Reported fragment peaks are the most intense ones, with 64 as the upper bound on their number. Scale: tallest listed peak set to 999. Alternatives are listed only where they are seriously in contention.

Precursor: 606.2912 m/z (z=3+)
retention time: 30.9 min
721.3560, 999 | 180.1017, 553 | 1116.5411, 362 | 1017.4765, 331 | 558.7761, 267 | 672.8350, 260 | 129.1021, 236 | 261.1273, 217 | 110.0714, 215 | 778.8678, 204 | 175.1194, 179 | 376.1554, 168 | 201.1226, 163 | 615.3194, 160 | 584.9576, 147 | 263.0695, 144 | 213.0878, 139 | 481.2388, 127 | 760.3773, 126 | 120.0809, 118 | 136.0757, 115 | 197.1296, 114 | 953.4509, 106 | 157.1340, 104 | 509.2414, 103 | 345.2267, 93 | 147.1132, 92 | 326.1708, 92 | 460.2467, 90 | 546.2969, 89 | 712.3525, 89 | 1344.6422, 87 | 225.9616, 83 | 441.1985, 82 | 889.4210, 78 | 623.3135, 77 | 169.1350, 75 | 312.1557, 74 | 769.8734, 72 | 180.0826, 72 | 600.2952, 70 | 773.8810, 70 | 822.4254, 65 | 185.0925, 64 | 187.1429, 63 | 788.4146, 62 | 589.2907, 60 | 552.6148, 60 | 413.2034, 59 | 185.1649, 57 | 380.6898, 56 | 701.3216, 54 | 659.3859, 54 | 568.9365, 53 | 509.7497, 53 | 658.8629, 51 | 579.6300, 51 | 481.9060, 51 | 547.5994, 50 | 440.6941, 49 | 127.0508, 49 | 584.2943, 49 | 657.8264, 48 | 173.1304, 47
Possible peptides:
1. IM[Oxidation]DPN[Deamidated]IVGAEHYDVAR: near certain
Modified residues: oxidation on M2 and deamidation on N5
Elemental formula: C78H121N21O27S
Mass error: +3.1 ppm
Bonds covered: 12 of 15
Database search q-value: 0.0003
Fragment annotation:
110.0714: Imm-H
136.0757: Imm-Y
175.1194: y1
185.0925: int DP-CO
197.1296: b2-CH4SO
213.0878: int DP
261.1273: b2
263.0695: int M[Oxidation]D
312.1557: y5²⁺
326.1708: int PN[Deamidated]I
345.2267: y3
376.1554: b3
380.6898: y6²⁺
441.1985: int DPN[Deamidated]I
460.2467: y4
481.2388: y13³⁺
509.2414: y9²⁺
558.7761: y10²⁺
584.9576: precursor-CH4SO³⁺
600.2952: precursor-H2O³⁺
615.3194: y11²⁺
623.3135: y5
672.8350: y12²⁺
701.3216: b6
712.3525: y13-H2O²⁺
721.3560: y13²⁺
760.3773: y6
769.8734: y14-H2O²⁺
778.8678: y14²⁺
889.4210: y7
1017.4765: y9
1116.5411: y10
1344.6422: y12

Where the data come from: The sample was sourced from Scophthalmus maximus. Sample details: material: liver lipid droplets; time: 48 hours post-injection; treatment: PBS injection (control). Proteins were digested with trypsin. Precursors were fragmented using HCD; instrument: Q Exactive HF.